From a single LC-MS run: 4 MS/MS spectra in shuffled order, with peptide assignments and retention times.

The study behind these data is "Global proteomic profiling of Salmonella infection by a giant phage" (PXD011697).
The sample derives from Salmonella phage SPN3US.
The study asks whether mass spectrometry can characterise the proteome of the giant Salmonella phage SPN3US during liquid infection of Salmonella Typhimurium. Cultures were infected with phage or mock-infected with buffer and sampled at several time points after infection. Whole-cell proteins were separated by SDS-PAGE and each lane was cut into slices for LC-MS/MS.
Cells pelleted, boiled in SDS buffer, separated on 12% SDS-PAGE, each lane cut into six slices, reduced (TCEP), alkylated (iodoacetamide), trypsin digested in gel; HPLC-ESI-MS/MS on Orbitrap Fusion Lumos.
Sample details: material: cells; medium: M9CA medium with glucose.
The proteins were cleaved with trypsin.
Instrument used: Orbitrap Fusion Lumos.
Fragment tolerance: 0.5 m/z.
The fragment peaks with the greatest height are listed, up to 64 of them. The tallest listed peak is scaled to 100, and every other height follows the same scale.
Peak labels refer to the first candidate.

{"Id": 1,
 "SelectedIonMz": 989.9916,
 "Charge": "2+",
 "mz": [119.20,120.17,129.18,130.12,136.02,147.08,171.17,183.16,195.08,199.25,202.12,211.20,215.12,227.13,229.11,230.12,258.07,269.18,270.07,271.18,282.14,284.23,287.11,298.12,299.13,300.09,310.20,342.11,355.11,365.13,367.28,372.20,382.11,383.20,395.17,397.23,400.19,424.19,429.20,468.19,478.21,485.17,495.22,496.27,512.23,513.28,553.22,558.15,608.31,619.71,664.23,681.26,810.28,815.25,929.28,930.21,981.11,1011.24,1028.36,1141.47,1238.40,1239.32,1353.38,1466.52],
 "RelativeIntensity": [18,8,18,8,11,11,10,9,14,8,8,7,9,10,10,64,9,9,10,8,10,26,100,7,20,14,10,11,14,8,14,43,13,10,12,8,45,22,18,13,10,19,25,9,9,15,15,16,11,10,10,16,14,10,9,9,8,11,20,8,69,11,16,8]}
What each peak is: 147.08 [y1 +K] | 310.20 [y2 +Y] | 424.19 [y3 +N] | 553.22 [y4 +E] | 681.26 [y5 +Q] | 810.28 [y6 +E] | 1028.36 [y7 +W[+31.9898]] | 1141.47 [y8 +I] | 1238.40 [y9 +P] | 619.71 [y9(2+)] | 1466.52 [y11 +LD] | 230.12 [b2 +TQ] | 287.11 [b3 +G] | 400.19 [b4 +L] | 513.28 [b5 +L] | 664.23 [y5-NH3] | 269.18 [b3-H2O] | 270.07 [b3-NH3] | 382.11 [b4-H2O] | 495.22 [b5-H2O] | 608.31 [b6-H2O] | 202.12 [a2] | 372.20 [a4] | 981.11 [precursor-H2O(2+)] | 136.02 [Imm-Y] | 1239.32 [y9 iso1]
Top hit: TQGLLLDPIW[+31.9898]EQENYK
ID confidence: 90%
Alternative assignments: none in contention
Retention time: 79.5 min

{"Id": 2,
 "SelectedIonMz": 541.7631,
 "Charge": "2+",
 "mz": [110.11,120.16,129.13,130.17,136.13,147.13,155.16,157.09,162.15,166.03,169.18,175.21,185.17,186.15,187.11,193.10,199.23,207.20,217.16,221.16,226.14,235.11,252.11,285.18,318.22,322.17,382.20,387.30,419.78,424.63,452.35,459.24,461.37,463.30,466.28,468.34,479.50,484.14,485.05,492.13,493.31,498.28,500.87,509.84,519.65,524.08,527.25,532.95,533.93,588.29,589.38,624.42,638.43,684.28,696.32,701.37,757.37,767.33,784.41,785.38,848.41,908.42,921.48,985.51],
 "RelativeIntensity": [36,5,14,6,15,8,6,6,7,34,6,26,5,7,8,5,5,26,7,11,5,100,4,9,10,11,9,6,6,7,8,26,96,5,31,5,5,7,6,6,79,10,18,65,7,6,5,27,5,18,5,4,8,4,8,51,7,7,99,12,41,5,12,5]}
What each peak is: 175.21 [y1 +R] | 322.17 [y2 +F] | 459.24 [y3 +H] | 588.29 [y4 +E] | 701.37 [y5 +L] | 848.41 [y6 +M[+15.9949]] | 985.51 [y7 +H] | 493.31 [y7(2+)] | 235.11 [b2 +PH] | 382.20 [b3 +M[+15.9949]] | 624.42 [b5 +LE] | 908.42 [b7 +HF] | 157.09 [y1-H2O] | 684.28 [y5-NH3] | 217.16 [b2-H2O] | 207.20 [a2] | 532.95 [precursor-H2O(2+)] | 110.11 [Imm-H] | 120.16 [Imm-F] | 589.38 [y4 iso1]
Top hit: PHM[+15.9949]LEHFR
ID confidence: 99%
Alternative assignments: none in contention
Retention time: 49.7 min

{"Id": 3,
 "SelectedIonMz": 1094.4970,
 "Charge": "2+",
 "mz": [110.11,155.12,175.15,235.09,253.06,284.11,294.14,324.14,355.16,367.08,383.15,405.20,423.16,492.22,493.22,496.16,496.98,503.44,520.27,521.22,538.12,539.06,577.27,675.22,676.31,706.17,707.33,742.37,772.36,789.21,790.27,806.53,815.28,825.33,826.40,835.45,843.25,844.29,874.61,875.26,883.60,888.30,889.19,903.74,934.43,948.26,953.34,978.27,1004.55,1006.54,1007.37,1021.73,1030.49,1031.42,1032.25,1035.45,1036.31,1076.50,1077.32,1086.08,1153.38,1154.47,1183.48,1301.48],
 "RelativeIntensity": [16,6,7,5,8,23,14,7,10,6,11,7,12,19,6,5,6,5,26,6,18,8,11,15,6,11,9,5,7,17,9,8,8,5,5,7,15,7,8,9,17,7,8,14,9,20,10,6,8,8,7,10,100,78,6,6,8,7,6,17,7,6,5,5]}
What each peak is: 294.14 [y2 +FK] | 423.16 [y3 +E] | 538.12 [y4 +D] | 675.22 [y5 +H] | 789.21 [y6 +N] | 888.30 [y7 +V] | 1035.45 [y8 +F] | 806.53 [y12(2+)] | 903.74 [y14(2+) +HG] | 953.34 [y15(2+) +V] | 155.12 [b2 +PG] | 284.11 [b3 +E] | 383.15 [b4 +V] | 520.27 [b5 +H] | 577.27 [b6 +G] | 706.17 [b7 +E] | 843.25 [b8 +H] | 1006.54 [b9 +Y] | 1153.38 [b10 +F] | 883.60 [b15(2+)] | 1021.73 [b17(2+) +EF] | 405.20 [y3-H2O] | 772.36 [y6-NH3] | 825.33 [b8-H2O] | 355.16 [a4] | 492.22 [a5] | 815.28 [a8] | 110.11 [Imm-H] | 539.06 [y4 iso1] | 676.31 [y5 iso1] | 790.27 [y6 iso1] | 844.29 [b8 iso1]
Top hit: PGEVHGEHYFFVNHDEFK
ID confidence: 99%
Alternative assignments: none in contention
Retention time: 53.4 min

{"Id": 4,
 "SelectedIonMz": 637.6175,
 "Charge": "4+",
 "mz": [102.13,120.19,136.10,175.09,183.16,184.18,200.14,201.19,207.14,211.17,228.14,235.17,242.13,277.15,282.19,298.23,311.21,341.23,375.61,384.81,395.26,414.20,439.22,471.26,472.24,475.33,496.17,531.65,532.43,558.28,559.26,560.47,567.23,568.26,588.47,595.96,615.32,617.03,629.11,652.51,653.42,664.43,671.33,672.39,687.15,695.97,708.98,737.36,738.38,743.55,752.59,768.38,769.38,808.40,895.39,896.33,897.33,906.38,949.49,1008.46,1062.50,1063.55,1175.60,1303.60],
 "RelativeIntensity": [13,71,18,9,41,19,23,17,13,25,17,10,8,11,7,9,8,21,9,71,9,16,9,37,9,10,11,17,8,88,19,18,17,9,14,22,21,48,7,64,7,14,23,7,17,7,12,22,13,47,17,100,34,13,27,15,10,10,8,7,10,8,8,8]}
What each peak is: 175.09 [y1 +R] | 414.20 [y4 +PAA] | 471.26 [y5 +G] | 558.28 [y6 +S] | 671.33 [y7 +L] | 768.38 [y8 +P] | 384.81 [y8(2+)] | 687.15 [y14(2+)] | 743.55 [y15(2+) +I] | 211.17 [b2 +LP] | 395.26 [b4 +LA] | 664.43 [b6 +LR] | 949.49 [b9 +PGM] | 475.33 [b9(2+)] | 1062.50 [b10 +L] | 1175.60 [b11 +I] | 588.47 [b11(2+)] | 617.03 [b12(2+) +G] | 1303.60 [b13 +A] | 652.51 [b13(2+)] | 708.98 [b14(2+) +L] | 752.59 [b15(2+) +S] | 228.14 [y2-H2O] | 183.16 [a2] | 120.19 [Imm-F] | 472.24 [y5 iso1] | 559.26 [y6 iso1] | 672.39 [y7 iso1] | 769.38 [y8 iso1] | 1063.55 [b10 iso1]
Top hit: LPLALRPGMLIGALSFEPLSGPAAR
ID confidence: 99%
Alternative assignments: none in contention
Retention time: 106.4 min